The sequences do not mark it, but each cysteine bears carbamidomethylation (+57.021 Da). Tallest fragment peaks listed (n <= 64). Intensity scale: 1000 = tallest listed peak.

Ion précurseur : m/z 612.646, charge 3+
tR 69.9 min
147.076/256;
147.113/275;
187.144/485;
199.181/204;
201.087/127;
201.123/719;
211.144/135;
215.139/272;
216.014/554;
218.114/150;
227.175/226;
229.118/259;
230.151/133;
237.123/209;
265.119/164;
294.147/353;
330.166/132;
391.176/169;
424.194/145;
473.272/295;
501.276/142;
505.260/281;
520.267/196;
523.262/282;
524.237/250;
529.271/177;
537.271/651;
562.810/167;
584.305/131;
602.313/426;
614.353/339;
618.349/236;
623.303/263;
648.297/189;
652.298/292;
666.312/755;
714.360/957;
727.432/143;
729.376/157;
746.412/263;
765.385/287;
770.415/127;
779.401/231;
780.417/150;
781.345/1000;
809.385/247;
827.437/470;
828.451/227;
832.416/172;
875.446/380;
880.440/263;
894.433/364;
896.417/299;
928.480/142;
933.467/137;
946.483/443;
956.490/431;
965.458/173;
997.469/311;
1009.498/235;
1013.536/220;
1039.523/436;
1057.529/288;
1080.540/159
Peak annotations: 147.113 = y1 | 294.147 = y2 | 537.271 = y5 | 666.312 = y6 | 779.401 = y7 | 880.440 = y8 | 1009.498 = y9 | 215.139 = b2 | 714.360 = b6 | 827.437 = b7 | 956.490 = b8 | 1057.529 = b9 | 529.271 = b9(2+) | 230.151 = y2-CH4SO | 473.272 = y5-CH4SO | 602.313 = y6-CH4SO | 648.297 = y6-H2O | 1039.523 = b9-H2O | 520.267 = b9-H2O(2+) | 187.144 = a2
Peptide call: TIRPMDIETIEGSVM(ox)K
Reliability: very strong, 99%
Mods: oxidation on M15
Formula: C77H134N20O27S2
Backbone bonds with an ion: 9 of 15
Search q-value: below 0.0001
From protein: Pyruvate dehydrogenase E1 component subunit beta, mitochondrial (PDHB, P11966)
Further peaks fit a co-eluting peptide: DLTSWVTEM(ox)K/2 at m/z 613.29, with 229.118 = b2 | 330.166 = b3 | 524.237 = y4 | 623.303 = y5 | 809.385 = y6 | 896.417 = y7 | 997.469 = y8

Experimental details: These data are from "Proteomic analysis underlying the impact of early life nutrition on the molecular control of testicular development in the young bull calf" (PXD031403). The sample was prepared from Bos taurus. Protease used: trypsin. The measurements used Q Exactive as the mass spectrometer and HCD for fragmentation.